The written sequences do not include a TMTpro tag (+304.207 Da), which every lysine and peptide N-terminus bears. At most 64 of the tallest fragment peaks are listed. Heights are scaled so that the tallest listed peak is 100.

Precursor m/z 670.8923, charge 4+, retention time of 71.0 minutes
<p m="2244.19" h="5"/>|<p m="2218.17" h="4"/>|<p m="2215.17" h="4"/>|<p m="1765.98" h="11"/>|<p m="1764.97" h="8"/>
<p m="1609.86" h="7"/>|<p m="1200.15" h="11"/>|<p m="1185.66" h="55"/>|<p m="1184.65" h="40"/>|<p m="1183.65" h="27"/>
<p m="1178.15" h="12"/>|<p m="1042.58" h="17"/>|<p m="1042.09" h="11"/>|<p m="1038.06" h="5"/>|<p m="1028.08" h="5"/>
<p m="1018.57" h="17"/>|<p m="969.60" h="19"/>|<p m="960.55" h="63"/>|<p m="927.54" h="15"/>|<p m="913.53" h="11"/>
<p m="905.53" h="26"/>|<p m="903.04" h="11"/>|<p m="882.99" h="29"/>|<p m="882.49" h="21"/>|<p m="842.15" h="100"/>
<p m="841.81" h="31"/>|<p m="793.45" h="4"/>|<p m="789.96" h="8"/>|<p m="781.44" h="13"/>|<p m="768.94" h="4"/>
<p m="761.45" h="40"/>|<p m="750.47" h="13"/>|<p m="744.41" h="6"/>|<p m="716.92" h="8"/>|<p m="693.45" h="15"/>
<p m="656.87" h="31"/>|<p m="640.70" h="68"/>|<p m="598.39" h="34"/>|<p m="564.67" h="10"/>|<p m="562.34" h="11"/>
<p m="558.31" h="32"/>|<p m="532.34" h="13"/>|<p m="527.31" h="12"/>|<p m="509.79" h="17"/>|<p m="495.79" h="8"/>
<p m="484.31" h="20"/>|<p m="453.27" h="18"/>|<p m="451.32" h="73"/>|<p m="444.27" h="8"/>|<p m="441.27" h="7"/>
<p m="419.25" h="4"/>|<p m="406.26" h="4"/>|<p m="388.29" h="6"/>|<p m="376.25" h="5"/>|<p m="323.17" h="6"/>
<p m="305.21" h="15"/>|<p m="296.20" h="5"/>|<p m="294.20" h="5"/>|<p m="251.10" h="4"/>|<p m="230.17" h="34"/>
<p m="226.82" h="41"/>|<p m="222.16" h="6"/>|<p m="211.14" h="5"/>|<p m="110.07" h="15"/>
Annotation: y1 at 451.32 | y2 at 598.39 | y3 at 761.45 | b1 at 406.26 | b3^2+ at 484.31 | b8^2+ at 789.96 | b9^3+ at 564.67 | b10^2+ at 903.04 | b11^2+ at 960.55 | b11^3+ at 640.70 | b12^2+ at 1042.09 | b7-NH3^2+ at 716.92 | b8-NH3^2+ at 781.44 | whole tag at 305.21 | b12^2+ M+1 at 1042.58
Rank 1: TKEPTRQELLDYFK (99%)
Chemical formula: C104[13C]21H201N23[15N]6O34
Error: -0.6 ppm
Backbone bonds with an ion: 8 of 13
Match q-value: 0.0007
Source protein: Fido domain-containing protein (Bd2033, Q6MLH7)
Order taken from the database: K2-E3, P4-E8

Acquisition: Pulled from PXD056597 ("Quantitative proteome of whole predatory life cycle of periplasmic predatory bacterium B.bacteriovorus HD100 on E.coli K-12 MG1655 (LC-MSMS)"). The sample is from Bdellovibrio bacteriovorus HD100. Conditions of this sample: strain: HD100 and K-12 MG1655; material: cell pellet; genotype: wild type; medium: Ca/HEPES buffer. The enzyme used for digestion was trypsin. Mass spectrometer used: Orbitrap Fusion Lumos.